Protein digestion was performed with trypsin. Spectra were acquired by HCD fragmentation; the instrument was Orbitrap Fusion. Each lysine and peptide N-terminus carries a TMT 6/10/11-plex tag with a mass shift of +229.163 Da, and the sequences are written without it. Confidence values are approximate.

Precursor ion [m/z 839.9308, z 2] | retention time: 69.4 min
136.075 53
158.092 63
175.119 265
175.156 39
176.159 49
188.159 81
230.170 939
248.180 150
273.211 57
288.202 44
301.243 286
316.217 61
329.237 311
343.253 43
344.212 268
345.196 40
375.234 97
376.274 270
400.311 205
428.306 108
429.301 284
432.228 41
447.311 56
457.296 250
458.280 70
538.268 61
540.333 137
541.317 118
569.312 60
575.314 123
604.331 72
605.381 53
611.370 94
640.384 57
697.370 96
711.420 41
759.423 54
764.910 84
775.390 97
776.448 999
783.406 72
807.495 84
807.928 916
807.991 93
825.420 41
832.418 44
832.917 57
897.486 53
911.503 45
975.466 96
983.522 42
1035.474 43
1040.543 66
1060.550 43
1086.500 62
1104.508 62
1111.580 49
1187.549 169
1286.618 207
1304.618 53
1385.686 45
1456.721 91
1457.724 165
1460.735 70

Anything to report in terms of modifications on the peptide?
Yes, the peptide bears oxidation on M3.

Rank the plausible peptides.
VVM(ox)EAEAEAESIR (confident, 99%)

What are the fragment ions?
y1 = 175.119; y2 = 288.202; y3 = 375.234; y5 = 575.314; y7 = 775.390; y9 = 975.466; y10 = 1104.508; b1 = 329.237; b2 = 428.306; b10 = 1304.618; y1-NH3 = 158.092; y10-H2O = 1086.500; y11-CH4SO = 1187.549; b4-CH4SO = 640.384; b5-CH4SO = 711.420; b7-CH4SO = 911.503; b8-CH4SO = 1040.543; b9-CH4SO = 1111.580; b10-H2O = 1286.618; a1 = 301.243; a2 = 400.311; parent-CH4SO²⁺ = 807.928; cleaved tag = 230.170

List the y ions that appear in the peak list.
y1, y2, y3, y5, y7, y9 and y10.

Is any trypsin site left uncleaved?
None present.

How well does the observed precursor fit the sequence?
The theoretical value, m/z 839.9296, yields a relative error of +1.4 ppm.

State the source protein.
Flotillin-1 (Flo1, O61491), residues 308 to 320.